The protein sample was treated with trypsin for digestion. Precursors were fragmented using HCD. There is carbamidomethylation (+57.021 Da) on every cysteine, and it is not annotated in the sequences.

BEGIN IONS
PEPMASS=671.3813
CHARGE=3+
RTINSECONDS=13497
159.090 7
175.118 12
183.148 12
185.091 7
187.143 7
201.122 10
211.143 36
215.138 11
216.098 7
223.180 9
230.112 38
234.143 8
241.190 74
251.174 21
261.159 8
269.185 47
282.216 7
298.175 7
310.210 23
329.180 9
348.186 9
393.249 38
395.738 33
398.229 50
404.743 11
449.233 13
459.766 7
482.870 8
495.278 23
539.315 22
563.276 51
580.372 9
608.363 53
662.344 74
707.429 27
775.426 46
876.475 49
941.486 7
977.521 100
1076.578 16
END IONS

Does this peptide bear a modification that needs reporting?
Yes. Modification entry: acetylation on the N-terminus.

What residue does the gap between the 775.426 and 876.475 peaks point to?
The two peaks differ by 101.049; this matches threonine (T), residue mass 101.048.

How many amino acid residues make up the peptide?
A total of 18 residues.

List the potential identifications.
#1 (+42.01)-LLEPLVTQVTTLVNTNSK (0.99)

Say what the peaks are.
y9 = 977.521, y6 = 662.344, a2 = 241.190, b5 = 608.363, y5 = 563.276, b3 = 398.229, y8 = 876.475, b2 = 269.185, y7 = 775.426, TQ internal = 230.112, PL internal = 211.143, b6 = 707.429, PLV internal = 310.210, b4 = 495.278, PLVTQ internal = 539.315, b2-H2O = 251.174, y4 = 449.233, PL-CO internal = 183.148, TL internal = 215.138, VT internal = 201.122, VTQ internal = 329.180, y3 = 348.186, y2 = 234.143, TL-CO internal = 187.143, NT internal = 216.098

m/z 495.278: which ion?
m/z 495.278 is identified as b4, representing the first 4 residues (LLEP), charge 1+.

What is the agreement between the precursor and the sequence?
m/z (calc) = 671.3807; error = +1.0 ppm.

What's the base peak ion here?
m/z 977.521 corresponds to y9, i.e. the last 9 residues (TTLVNTNSK), charge 1+.